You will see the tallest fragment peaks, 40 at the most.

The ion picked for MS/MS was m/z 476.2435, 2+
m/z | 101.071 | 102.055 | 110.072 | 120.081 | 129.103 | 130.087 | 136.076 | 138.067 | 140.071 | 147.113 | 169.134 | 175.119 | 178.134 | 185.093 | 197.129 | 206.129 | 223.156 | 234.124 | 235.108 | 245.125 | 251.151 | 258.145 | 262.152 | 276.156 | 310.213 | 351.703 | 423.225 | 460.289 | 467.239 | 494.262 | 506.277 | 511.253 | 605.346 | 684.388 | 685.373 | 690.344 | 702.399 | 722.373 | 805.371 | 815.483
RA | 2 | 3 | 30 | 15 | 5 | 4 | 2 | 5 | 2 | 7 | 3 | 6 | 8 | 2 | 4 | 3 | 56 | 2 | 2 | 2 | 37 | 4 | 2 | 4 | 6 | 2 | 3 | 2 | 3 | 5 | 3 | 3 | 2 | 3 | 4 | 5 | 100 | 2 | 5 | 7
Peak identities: {"147.113": "y1 +K", "276.156": "y2 +E", "423.225": "y3 +F", "494.262": "y4 +A", "722.373": "y6 +DL", "805.371": "b7", "129.103": "y1-H2O", "130.087": "y1-NH3", "258.145": "y2-H2O", "511.253": "b5-H2O", "101.071": "a1", "467.239": "p-H2O++", "102.055": "immonium E", "120.081": "immonium F"}
Peptide: QTDLAFEK
How sure: 99%
Also possible: n/a
Calculated monoisotopic mass: 950.4709 Da | Precursor mass error: +1.6 ppm | Intensity explained: 18% | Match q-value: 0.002 | Source protein: Beta-2-microglobulin (b2m, Q04475) | Observed mass: 950.472 Da

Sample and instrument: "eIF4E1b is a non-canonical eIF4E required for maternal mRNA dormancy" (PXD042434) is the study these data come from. Sampled organism(s): Danio rerio. Digested with trypsin. Fragmentation = HCD.